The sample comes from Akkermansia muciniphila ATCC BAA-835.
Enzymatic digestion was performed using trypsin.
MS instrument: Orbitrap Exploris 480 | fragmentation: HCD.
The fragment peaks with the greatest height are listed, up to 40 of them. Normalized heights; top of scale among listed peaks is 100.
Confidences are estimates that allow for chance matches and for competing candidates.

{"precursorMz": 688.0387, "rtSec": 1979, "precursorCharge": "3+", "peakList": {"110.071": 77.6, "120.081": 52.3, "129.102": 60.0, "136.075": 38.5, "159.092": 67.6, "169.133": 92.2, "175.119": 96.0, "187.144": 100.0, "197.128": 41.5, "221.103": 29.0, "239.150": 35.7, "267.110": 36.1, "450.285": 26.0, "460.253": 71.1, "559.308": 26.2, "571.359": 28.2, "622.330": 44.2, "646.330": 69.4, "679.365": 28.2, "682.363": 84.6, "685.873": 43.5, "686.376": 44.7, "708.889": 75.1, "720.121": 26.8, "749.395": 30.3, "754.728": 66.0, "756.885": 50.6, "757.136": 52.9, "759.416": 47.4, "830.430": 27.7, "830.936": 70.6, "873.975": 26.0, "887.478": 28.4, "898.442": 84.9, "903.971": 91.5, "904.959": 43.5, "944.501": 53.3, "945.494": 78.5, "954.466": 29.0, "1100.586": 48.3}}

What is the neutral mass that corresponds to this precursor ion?
2061.094 Da, calculated as (m/z − 1.00728) × 3.

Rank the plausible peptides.
VRFNEIWPRELGYINR (confidence 99%)

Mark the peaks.
  175.119 y1
  622.330 y5
  559.308 y9^2+
  708.889 y11^2+
  830.430 y13^2+
  903.971 y14^2+
  646.330 b5
  759.416 b6
  945.494 b7
  749.395 b12^2+
  830.936 b13^2+
  887.478 b14^2+
  944.501 b15^2+
  1100.586 y9-NH3
  239.150 b2-NH3
  120.081 b2-NH3^2+
  682.363 prec-NH3^3+
  136.075 Imm-Y
  159.092 Imm-W

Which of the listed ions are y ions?
y1, y5, y9, y11, y13 and y14.